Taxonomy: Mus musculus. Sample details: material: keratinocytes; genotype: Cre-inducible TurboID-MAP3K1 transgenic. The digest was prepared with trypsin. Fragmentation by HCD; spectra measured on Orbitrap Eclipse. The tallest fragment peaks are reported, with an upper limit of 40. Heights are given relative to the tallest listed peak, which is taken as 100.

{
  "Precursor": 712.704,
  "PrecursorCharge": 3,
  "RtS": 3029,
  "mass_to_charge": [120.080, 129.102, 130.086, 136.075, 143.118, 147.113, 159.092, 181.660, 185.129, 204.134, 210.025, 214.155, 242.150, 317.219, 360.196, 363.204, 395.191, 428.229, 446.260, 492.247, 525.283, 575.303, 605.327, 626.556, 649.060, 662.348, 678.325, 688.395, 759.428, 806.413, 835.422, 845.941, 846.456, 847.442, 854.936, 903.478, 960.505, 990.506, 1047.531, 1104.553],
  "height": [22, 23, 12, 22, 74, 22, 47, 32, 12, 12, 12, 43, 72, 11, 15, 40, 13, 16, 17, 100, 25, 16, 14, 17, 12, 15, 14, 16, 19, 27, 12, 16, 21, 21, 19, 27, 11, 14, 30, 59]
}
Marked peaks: 147.113 -> y1, 317.219 -> y3, 446.260 -> y4, 575.303 -> y5, 759.428 -> y7, 846.456 -> y8, 903.478 -> y9, 990.506 -> y10, 1047.531 -> y11, 1104.553 -> y12, 806.413 -> y17(2+), 854.936 -> y18(2+), 242.150 -> b2, 428.229 -> b3, 525.283 -> b4, 129.102 -> y1-H2O, 130.086 -> y1-NH3, 845.941 -> y18-H2O(2+), 143.118 -> a1, 214.155 -> a2, 185.129 -> int. AL, 363.204 -> int. PPPA, 395.191 -> int. PPAE, 492.247 -> int. PPPAE, 605.327 -> int. PPPAEL, 159.092 -> imm. W
Match: [Carbamidomethyl]-IAWPPPAELGGSGSALEEGIK
Certainty: 0.70